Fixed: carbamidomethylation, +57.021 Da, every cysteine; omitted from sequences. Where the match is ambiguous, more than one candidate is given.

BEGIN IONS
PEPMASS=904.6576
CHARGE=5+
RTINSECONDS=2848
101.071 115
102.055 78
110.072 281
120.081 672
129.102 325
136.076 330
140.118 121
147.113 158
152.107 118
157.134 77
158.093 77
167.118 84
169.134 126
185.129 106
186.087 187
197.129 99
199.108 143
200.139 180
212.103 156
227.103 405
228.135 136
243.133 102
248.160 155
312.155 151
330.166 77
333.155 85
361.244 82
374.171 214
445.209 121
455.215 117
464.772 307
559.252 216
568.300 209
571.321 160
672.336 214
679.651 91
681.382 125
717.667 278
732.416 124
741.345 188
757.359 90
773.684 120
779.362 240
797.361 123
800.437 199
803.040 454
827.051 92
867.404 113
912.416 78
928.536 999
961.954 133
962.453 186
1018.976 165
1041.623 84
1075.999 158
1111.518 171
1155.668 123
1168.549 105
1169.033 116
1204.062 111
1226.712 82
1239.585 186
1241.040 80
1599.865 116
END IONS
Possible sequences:
1. (-17.03)-QTMEIHHTK(+68.03)HHQTYVNNANAALESLPEFANLPVEELITK - 0.90
Modified residues: cyclisation to pyroglutamate on the N-terminus and crotonylation on K9
Monoisotopic mass: 4518.2278 Da
Error: +5.3 ppm
Backbone bonds with an ion: 17 of 38
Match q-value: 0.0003
Measured neutral mass: 4518.252 Da
Fragment assignments: y8 = 928.54, F immonium = 120.08, b20 3+ = 803.04, int. PE = 227.10, Y immonium = 136.08, y1-H2O = 129.10, y8 2+ = 464.77, H immonium = 110.07, b17 3+ = 717.67, b19 3+ = 779.36, int. PEFAN = 559.25, int. PEF = 374.17, int. PEFANL = 672.34, int. PVEEL = 568.30, y14 2+ = 800.44, b18 3+ = 741.35, int. NA = 186.09, b21 2+ = 1239.59, b15 2+ iso1 = 962.45, int. NL-CO = 200.14, b18 2+ = 1111.52, b16 2+ = 1018.98, b17 2+ = 1076.00, y1 = 147.11, y2 = 248.16, int. LES-H2O = 312.16, int. PE-CO = 199.11, int. NL = 228.14, b15 2+ = 961.95, int. PV-CO = 169.13, int. PVEELI = 681.38, y6 = 732.42, y10 = 1155.67, int. PEFA = 445.21, int. PVEE = 455.22, y14 = 1599.87, Q immonium = 101.07, b20 2+ = 1204.06, int. AL = 185.13, b19 2+ = 1168.55, int. EI = 243.13, int. PV = 197.13, b16 3+ = 679.65, int. FAN = 333.16, y9 = 1041.62, y3 = 361.24, y11 = 1226.71, b14 2+ = 912.42, E immonium = 102.06, int. AL-CO = 157.13, int. NA-CO = 158.09, int. LES = 330.17

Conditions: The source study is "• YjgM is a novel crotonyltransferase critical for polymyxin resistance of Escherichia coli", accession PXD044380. Taxonomy: Escherichia coli. Sample conditions: material: whole-cell protein; genotype: wild type; extract: crotonyl-lysine peptide enrichment. The digesting enzyme was trypsin. Fragment spectra were generated by HCD and measured on Q Exactive.